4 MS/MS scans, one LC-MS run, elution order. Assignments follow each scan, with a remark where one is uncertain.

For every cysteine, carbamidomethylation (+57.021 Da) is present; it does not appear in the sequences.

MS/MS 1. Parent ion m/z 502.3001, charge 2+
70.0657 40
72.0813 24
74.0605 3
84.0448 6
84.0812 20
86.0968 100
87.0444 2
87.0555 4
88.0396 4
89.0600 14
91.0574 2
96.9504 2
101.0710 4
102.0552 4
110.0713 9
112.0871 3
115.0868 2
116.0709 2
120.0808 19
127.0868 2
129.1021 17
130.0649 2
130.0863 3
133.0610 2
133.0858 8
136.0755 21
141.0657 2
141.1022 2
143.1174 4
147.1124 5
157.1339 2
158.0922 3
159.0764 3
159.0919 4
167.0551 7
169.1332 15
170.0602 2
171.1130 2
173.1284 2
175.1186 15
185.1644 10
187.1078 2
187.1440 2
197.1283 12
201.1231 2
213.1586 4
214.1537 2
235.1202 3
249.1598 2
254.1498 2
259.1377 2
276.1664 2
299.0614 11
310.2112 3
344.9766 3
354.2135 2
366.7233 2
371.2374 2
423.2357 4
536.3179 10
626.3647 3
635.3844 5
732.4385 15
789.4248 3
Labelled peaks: imm(P) at 70.0657, imm(V) at 72.0813, imm(T) at 74.0605, imm(L/I) at 86.0968, imm(R-NH3) at 112.0871, imm(F) at 120.0808, b2-H2O at 141.0657, y1-NH3 at 158.0922, b2 at 159.0764, int PV-CO at 169.1332, int SI-CO at 173.1284, y1 at 175.1186, int VI-CO at 185.1644, int PV at 197.1283, int SI at 201.1231, int VI at 213.1586, b3-H2O at 254.1498, y2-NH3 at 259.1377, y2 at 276.1664, int IPV at 310.2112, y6++ at 366.7233, y3 at 423.2357, y4 at 536.3179, y5 at 635.3844, y6 at 732.4385
Suggested sequence: ASIPVIFTR, very high

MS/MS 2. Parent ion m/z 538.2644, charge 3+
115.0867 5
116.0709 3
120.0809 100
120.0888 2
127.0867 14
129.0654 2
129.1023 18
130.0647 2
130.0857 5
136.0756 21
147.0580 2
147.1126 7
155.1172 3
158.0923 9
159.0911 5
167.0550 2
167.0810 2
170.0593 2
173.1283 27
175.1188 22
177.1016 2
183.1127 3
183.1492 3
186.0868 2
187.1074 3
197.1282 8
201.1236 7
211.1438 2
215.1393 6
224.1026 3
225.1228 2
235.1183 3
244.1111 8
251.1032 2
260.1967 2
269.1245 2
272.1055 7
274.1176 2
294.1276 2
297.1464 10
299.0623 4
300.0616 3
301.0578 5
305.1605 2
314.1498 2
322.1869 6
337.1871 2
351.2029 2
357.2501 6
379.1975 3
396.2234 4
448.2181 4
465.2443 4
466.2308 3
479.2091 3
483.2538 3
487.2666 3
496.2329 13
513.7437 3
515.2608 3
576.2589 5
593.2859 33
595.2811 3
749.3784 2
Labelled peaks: nothing assigned
Suggested sequence: unassigned

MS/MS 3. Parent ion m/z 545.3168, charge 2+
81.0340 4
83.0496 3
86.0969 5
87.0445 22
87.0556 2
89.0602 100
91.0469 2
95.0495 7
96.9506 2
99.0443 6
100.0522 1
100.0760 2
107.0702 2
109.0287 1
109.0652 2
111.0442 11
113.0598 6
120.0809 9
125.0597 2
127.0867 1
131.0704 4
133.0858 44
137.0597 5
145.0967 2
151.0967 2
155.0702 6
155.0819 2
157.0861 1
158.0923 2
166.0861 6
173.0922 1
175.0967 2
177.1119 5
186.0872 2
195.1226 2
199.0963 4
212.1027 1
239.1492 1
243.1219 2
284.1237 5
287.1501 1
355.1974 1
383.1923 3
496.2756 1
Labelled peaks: nothing assigned
Suggested sequence: no reliable match

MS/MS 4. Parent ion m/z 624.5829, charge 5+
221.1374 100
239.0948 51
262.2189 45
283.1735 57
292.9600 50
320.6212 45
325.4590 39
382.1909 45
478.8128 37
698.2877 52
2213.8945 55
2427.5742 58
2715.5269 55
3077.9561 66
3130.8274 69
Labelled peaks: nothing assigned
Suggested sequence: not identified

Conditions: Digested with trypsin. Peptides were fragmented with HCD.